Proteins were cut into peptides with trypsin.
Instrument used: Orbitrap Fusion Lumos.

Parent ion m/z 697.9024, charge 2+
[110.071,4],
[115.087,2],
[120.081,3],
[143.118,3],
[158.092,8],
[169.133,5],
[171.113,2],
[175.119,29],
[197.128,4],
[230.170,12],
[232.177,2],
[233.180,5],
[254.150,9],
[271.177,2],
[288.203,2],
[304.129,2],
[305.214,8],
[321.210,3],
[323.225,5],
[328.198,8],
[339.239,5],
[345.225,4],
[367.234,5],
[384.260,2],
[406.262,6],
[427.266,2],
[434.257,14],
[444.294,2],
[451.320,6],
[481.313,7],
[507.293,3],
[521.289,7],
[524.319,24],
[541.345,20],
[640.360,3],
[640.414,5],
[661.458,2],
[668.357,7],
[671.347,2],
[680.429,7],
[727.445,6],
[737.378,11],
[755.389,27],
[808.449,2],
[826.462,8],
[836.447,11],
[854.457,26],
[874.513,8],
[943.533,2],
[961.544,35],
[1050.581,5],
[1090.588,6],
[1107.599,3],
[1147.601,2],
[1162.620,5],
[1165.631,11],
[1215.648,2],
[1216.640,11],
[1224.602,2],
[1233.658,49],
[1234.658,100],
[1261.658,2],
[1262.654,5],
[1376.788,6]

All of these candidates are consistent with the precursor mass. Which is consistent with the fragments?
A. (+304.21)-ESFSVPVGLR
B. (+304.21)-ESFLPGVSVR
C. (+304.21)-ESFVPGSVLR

Answer: A, (+304.21)-ESFSVPVGLR.

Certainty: 99%
Peak labels:
120.081 Imm-F
143.118 internal-GL-28
158.092 y1-17
169.133 internal-VP-28
171.113 internal-GL
175.119 y1
197.128 internal-VP
254.150 internal-PVG
271.177 y5^2+
288.203 y2
305.214 intact tag
328.198 y3-17
345.225 y3
367.234 internal-PVGL
406.262 a1
427.266 y4-17
434.257 b1
444.294 y4
521.289 b2
524.319 y5-17
541.345 y5
640.360 a3
640.414 y6
668.357 b3
727.445 y7
737.378 b4-18
755.389 b4
826.462 a5
836.447 b5-18
854.457 b5
874.513 y8
943.533 y9-18
961.544 y9
1050.581 b7
1107.599 b8